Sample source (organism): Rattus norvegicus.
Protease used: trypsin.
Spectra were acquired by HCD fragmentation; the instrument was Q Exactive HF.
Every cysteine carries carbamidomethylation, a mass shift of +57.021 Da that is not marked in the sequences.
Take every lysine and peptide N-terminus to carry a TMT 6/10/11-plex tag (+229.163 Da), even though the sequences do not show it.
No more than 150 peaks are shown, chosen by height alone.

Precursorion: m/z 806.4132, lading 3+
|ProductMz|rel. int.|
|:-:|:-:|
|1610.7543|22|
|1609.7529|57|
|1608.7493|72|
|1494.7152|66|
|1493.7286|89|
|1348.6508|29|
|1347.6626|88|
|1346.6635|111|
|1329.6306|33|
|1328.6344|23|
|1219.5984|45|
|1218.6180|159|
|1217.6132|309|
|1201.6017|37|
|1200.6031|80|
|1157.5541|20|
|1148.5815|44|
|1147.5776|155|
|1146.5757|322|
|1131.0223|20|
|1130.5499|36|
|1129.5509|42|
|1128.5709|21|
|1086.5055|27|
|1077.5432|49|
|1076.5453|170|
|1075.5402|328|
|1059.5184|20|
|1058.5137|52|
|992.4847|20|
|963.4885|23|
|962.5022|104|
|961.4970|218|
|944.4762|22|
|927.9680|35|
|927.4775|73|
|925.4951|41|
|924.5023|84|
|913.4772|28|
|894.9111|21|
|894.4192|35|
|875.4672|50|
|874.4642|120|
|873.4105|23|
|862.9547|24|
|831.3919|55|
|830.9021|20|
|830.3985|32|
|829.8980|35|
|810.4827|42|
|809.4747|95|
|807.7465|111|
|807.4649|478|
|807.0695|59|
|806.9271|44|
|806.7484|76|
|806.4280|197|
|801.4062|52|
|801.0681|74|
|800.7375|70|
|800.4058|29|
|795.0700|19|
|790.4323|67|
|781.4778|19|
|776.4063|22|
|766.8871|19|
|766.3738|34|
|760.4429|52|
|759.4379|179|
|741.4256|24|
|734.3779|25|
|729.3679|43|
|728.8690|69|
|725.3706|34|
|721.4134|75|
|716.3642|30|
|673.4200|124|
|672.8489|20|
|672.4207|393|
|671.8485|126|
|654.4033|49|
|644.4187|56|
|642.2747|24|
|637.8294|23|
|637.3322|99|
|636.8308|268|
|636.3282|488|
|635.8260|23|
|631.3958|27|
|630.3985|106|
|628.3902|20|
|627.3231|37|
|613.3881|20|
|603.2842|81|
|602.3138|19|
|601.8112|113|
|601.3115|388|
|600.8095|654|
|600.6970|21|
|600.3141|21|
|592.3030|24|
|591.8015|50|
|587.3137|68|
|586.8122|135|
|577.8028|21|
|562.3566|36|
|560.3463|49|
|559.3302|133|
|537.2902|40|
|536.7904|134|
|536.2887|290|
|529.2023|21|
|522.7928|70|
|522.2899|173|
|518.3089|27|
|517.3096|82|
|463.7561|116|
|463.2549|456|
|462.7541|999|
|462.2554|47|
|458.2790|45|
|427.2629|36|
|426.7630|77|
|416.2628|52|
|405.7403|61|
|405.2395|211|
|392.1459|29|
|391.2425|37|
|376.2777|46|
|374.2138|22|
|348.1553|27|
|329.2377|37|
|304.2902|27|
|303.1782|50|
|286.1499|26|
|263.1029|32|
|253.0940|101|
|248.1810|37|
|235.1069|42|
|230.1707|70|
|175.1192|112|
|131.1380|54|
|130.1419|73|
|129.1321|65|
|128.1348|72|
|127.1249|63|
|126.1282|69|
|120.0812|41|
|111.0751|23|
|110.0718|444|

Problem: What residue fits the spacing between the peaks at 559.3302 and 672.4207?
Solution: That is a gap of 113.0905, so it matches leucine or isoleucine (L/I) (residue mass 113.0841).

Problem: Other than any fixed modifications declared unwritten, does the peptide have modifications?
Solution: No, none to report.

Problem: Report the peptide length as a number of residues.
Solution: Its length is 19 residues.

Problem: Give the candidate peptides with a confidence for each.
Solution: {"VETLHDFEAANSDELTLQR": "very high"}

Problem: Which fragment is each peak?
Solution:
  175.1192 y1+
  303.1782 y2+
  416.2628 y3+
  517.3096 y4+
  630.3985 y5+
  759.4379 y6+
  874.4642 y7+
  961.4970 y8+
  1075.5402 y9+
  1146.5757 y10+
  1217.6132 y11+
  1346.6635 y12+
  1493.7286 y13+
  1608.7493 y14+
  873.4105 y15++
  329.2377 b1+
  458.2790 b2+
  559.3302 b3+
  672.4207 b4+
  809.4747 b5+
  405.2395 b5++
  924.5023 b6+
  462.7541 b6++
  536.2887 b7++
  1200.6031 b8+
  600.8095 b8++
  636.3282 b9++
  671.8485 b10++
  728.8690 b11++
  829.8980 b13++
  894.4192 b14++
  286.1499 y2-NH3+
  741.4256 y6-H2O+
  944.4762 y8-NH3+
  1058.5137 y9-NH3+
  1128.5709 y10-H2O+
  1129.5509 y10-NH3+
  1329.6306 y12-NH3+
  654.4033 b4-H2O+
  591.8015 b8-H2O++
  627.3231 b9-H2O++
  992.4847 b16-H2O++
  644.4187 a4+
  781.4778 a5+
  800.4058 precursor-H2O+++
  800.7375 precursor-NH3+++
  235.1069 DF-CO internal
  253.0940 HD internal
  263.1029 DF internal
  348.1553 FEA internal
  392.1459 DFE internal
  529.2023 HDFE internal
  110.0718 Imm-H
  120.0812 Imm-F
  230.1707 tag ion
  126.1282 reporter
  127.1249 reporter
  128.1348 reporter
  129.1321 reporter
  130.1419 reporter
  131.1380 reporter
  111.0751 Imm-H isotope
  405.7403 b5++ isotope
  463.2549 b6++ isotope
  463.7561 b6++ 2nd isotope
  518.3089 y4+ isotope
  536.7904 b7++ isotope
  537.2902 b7++ 2nd isotope
  592.3030 b8-H2O++ isotope
  601.3115 b8++ isotope
  601.8112 b8++ 2nd isotope
  602.3138 b8++ 3rd isotope
  631.3958 y5+ isotope
  636.8308 b9++ isotope
  637.3322 b9++ 2nd isotope
  637.8294 b9++ 3rd isotope
  673.4200 b4+ isotope
  729.3679 b11++ isotope
  760.4429 y6+ isotope
  801.0681 precursor-NH3+++ isotope
  801.4062 precursor-NH3+++ 2nd isotope
  810.4827 b5+ isotope
  830.3985 b13++ isotope
  830.9021 b13++ 2nd isotope
  875.4672 y7+ isotope
  962.5022 y8+ isotope
  1059.5184 y9-NH3+ isotope
  1076.5453 y9+ isotope
  1077.5432 y9+ 2nd isotope
  1130.5499 y10-NH3+ isotope
  1147.5776 y10+ isotope
  1148.5815 y10+ 2nd isotope
  1201.6017 b8+ isotope
  1218.6180 y11+ isotope
  1347.6626 y12+ isotope
  1609.7529 y14+ isotope
  1610.7543 y14+ 2nd isotope

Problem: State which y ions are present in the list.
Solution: y1, y2, y3, y4, y5, y6, y7, y8, y9, y10, y11, y12, y13, y14 and y15.